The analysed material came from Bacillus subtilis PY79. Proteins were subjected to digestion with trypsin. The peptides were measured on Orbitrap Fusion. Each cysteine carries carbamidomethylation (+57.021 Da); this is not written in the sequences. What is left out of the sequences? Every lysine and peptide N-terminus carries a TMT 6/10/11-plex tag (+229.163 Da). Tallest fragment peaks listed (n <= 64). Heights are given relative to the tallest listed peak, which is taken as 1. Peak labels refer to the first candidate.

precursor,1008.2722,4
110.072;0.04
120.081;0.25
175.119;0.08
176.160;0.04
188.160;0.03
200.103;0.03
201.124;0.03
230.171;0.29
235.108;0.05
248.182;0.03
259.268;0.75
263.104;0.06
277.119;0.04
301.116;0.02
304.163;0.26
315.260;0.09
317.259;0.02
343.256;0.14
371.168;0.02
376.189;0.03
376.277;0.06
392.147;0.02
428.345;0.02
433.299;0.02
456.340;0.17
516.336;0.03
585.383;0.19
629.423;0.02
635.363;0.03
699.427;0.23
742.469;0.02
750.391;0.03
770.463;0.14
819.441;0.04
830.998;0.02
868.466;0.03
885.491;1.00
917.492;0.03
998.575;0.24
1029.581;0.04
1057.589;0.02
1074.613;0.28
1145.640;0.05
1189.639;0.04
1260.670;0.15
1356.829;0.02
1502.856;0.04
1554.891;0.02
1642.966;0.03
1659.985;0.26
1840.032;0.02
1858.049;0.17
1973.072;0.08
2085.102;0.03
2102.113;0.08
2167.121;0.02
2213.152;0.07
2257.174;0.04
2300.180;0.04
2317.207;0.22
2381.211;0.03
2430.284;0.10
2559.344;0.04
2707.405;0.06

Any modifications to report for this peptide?
Yes, it bears oxidation on M17.

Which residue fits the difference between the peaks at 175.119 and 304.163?
The observed gap, 129.044, agrees with the residue mass of glutamate (E), 129.043.

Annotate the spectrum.
175.119 y1 +R | 304.163 y2 +E | 1074.613 y7 | 1189.639 y8 +D | 1659.985 y10 +KI | 2381.211 y16 | 343.256 b1 +I | 456.340 b2 +I | 585.383 b3 +E | 699.427 b4 +N | 770.463 b5 +A | 885.491 b6 +D | 998.575 b7 +I | 1145.640 b8 +F | 1260.670 b9 +D | 1057.589 y7-NH3 | 1642.966 y10-NH3 | 1858.049 y12-CH4SO | 1973.072 y13-CH4SO | 2102.113 y14-CH4SO | 2317.207 y16-CH4SO | 2430.284 y17-CH4SO | 2559.344 y18-CH4SO | 868.466 b6-NH3 | 315.260 a1 | 428.345 a2 | 742.469 a5 | 201.124 int LS | 235.108 int FD-CO | 263.104 int FD | 277.119 int FE | 301.116 int NAD | 376.189 int DIF | 392.147 int DFE | 120.081 Imm-F | 230.171 whole tag

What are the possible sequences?
  IIENADIFDFELSQEDM(ox)DKIDALNKDER	0.99

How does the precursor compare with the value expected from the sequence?
Against the calculated m/z of 1008.2697, the error is +2.5 ppm.

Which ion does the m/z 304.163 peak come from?
m/z 304.163: y2, the last 2 residues (ER), charge 1+.

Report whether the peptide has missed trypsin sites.
2 altogether: after K19 and K25.

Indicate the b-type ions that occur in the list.
b1, b2, b3, b4, b5, b6, b7, b8 and b9.